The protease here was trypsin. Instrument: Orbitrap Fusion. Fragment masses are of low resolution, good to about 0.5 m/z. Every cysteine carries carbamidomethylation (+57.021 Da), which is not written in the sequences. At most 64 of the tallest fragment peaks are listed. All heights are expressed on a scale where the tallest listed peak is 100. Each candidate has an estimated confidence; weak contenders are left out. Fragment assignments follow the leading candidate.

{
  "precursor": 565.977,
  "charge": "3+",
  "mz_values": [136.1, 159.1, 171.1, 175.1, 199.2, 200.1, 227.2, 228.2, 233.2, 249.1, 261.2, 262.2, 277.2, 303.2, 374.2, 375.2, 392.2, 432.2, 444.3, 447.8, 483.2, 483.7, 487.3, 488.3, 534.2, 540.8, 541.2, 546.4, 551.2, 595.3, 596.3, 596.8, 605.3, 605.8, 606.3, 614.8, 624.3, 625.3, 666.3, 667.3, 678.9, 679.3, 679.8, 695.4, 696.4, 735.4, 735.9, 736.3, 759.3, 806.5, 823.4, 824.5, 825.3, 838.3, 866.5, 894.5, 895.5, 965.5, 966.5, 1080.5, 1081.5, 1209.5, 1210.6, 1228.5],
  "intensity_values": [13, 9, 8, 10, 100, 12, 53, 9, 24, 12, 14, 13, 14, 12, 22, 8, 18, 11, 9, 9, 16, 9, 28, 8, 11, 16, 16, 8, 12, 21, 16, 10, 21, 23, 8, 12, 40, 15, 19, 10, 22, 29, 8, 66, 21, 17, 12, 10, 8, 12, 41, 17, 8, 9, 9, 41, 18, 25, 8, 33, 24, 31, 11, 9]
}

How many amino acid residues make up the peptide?
Residue count: 15.

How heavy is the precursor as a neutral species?
1694.909 Da, i.e. (m/z − 1.00728) × 3.

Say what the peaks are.
y1 +R at 175.1, y2 +Q at 303.2, y3 +A at 374.2, y5 +HL at 624.3, y6 +A at 695.4, y7 +Q at 823.4, y8 +A at 894.5, y8²⁺ at 447.8, y9 +A at 965.5, y9²⁺ at 483.2, y10 +D at 1080.5, y10²⁺ at 540.8, y11 +E at 1209.5, y12²⁺ +F at 679.3, y13²⁺ +I at 735.4, b2 +LI at 227.2, a2 at 199.2, y4 or b4 at 487.3, y11²⁺ or b11²⁺ at 605.3, y3 iso1 at 375.2, y5 iso1 at 625.3, y6 iso1 at 696.4, y7 iso1 at 824.5, y8 iso1 at 895.5, y9 iso1 at 966.5, y10 iso1 at 1081.5, y11 iso1 at 1210.6

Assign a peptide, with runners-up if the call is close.
LIIFEDAAQAHLAQR
Estimated confidence: 99%

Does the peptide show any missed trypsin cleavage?
There are none.

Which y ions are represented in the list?
y1, y2, y3, y5, y6, y7, y8, y9, y10, y11, y12 and y13.

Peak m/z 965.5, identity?
m/z 965.5 is labelled y9, which refers to the last 9 residues (AAQAHLAQR), charge 1+.